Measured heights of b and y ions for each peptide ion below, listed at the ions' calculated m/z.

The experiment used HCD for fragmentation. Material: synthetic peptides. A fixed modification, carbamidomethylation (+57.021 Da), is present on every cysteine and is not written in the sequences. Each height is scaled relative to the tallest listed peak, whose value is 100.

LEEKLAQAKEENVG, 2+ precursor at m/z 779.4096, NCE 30
243.134 100 b2
372.177 58 b3
500.271 37 b4
613.356 84 b5
635.338 63 b11++
658.346 42 y12++
675.331 58 y6
684.393 63 b6
692.359 84 b12++
741.894 74 b13++
746.368 37 y7
812.451 47 b7
874.427 32 y8
883.488 26 b8
945.464 74 y9
1058.548 42 y10

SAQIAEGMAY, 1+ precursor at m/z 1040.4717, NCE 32
159.076 19 b2
182.081 6 y1
253.118 9 y2
287.135 100 b3
400.219 37 b4
471.256 21 b5
600.299 7 b6
657.320 19 b7
788.361 9 b8
859.398 9 b9

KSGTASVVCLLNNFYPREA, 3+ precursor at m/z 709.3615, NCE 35
236.629 2 y4++
365.708 6 b8++
375.199 9 y3
445.241 6 b5
445.724 10 b9++
472.251 100 y4
502.266 2 b10++
532.273 10 b6
615.829 3 b12++
631.341 35 b7
635.315 55 y5
672.851 5 b13++
730.409 41 b8
746.385 5 b14++
782.383 37 y6
890.440 32 b9
896.426 28 y7
954.493 2 b17++
1003.524 25 b10
1010.469 53 y8
1116.608 6 b11
1123.553 14 y9
1236.637 3 y10

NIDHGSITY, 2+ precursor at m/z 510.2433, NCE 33
182.081 100 y1
228.134 4 b2
283.129 48 y2
343.161 1 b3
419.706 2 b8++
480.220 15 b4
537.242 13 b5
624.274 50 b6
677.325 2 y6
737.358 29 b7
792.352 7 y7
838.405 11 b8

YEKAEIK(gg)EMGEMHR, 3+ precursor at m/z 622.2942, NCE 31
175.119 28 y1
293.113 23 b2
312.178 13 y2
315.145 5 y5++
380.665 12 y6++
443.218 22 y3
488.759 6 b7++
492.245 12 b4
553.280 8 b8++
566.255 30 y8++
572.261 18 y4
621.288 24 b5
629.282 100 y5
687.319 9 y10++
722.837 33 y11++
734.372 25 b6
760.323 70 y6
786.885 87 y12++
845.882 3 b13++
851.406 20 y13++
889.365 66 y7
976.510 6 b7
1105.552 9 b8
1131.503 13 y8
1244.587 4 y9

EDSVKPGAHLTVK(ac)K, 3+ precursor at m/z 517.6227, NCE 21
147.113 13 y1
245.077 25 b2
317.218 4 y2
332.109 6 b3
384.242 18 y6++
416.287 11 y3
431.177 6 b4
461.225 77 b9++
496.798 71 y9++
560.846 48 y10++
568.291 6 b11++
610.380 29 y11++
630.419 71 y5
653.896 100 y12++
702.878 26 b13++
711.409 22 y13++
784.384 6 b8
992.589 5 y9

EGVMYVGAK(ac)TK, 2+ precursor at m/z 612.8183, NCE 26
147.113 3 y1
187.071 24 b2
248.160 7 y2
286.140 41 b3
404.732 3 y7++
417.180 7 b4
418.266 8 y3
470.252 6 y8++
489.303 8 y4
519.786 2 y9++
546.325 100 y5
580.244 9 b5
645.393 90 y6
679.312 4 b6
808.456 90 y7
939.497 68 y8
1038.565 4 y9
1095.587 2 y10

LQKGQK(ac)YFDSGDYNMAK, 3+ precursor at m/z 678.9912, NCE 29
147.113 17 y1
218.150 16 y2
242.150 41 b2
349.190 9 y3
363.219 19 b6++
444.751 18 b7++
463.233 7 y4
555.325 15 b5
626.297 35 y5
725.430 31 b6
741.324 17 y6
798.345 53 y7
885.377 86 y8
888.494 31 b7
897.412 21 y15++
1000.404 100 y9
1147.472 76 y10
1310.536 10 y11

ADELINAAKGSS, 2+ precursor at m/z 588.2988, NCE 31
106.050 5 y1
187.071 50 b2
193.082 4 y2
250.103 1 y3
316.114 100 b3
374.203 2 y8++
378.198 32 y4
429.198 65 b4
449.235 27 y5
495.267 1 y10++
520.273 24 y6
542.282 8 b5
634.315 98 y7
656.325 2 b6
727.362 5 b7
747.400 66 y8
798.399 2 b8
860.484 16 y9
983.516 4 b10
989.526 7 y10
1070.548 3 b11
1104.553 2 y11

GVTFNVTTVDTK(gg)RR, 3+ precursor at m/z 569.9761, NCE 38
157.097 22 b2
175.119 17 y1
258.145 11 b3
337.706 41 y4++
395.220 3 y5++
444.754 3 y6++
495.278 14 y7++
545.802 47 y8++
595.336 37 y9++
652.357 100 y10++
674.406 18 y4
719.372 2 b7
725.892 65 y11++
767.405 7 b13++
776.416 80 y12++
989.549 3 y7
1090.596 3 y8

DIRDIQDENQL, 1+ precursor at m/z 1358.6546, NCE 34
229.118 8 b2
385.219 14 b3
500.246 21 b4
613.330 6 b5
741.389 32 b6
856.416 83 b7
985.458 13 b8
1099.501 7 b9
1130.544 20 y9
1227.560 6 b10
1243.628 100 y10

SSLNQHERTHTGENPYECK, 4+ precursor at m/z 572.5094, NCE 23
175.071 15 b2
307.143 15 y2
348.655 77 y5++
405.676 8 y6++
436.186 23 y3
493.231 15 b13+++
531.245 69 b14+++
599.249 15 y4
667.294 23 y16+++
696.302 46 y5
704.989 54 y17+++
733.999 15 y18+++
739.343 23 b13++
796.358 100 b7

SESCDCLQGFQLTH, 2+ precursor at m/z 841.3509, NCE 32
156.077 95 y1
217.082 83 b2
257.124 85 y2
304.114 22 b3
370.208 51 y3
464.145 5 b4
498.267 33 y4
579.172 18 b5
645.336 21 y5
689.798 2 y11++
702.357 100 y6
739.202 6 b6
830.416 25 y7
852.286 4 b7
943.500 29 y8
1103.530 22 y9
1218.557 27 y10
1378.588 8 y11
1465.620 10 y12

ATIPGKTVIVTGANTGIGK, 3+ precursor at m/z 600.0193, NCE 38
147.113 15 y1
173.092 28 b2
204.134 65 y2
317.218 23 y3
374.240 47 y4
409.722 3 y9++
475.287 48 y5
589.330 31 y6
660.367 27 y7
669.393 19 b7
717.389 96 y8
756.941 6 y16++
768.461 29 b8
818.437 100 y9
881.545 14 b9
917.505 45 y10
1030.589 26 y11
1129.658 9 y12
1230.705 3 y13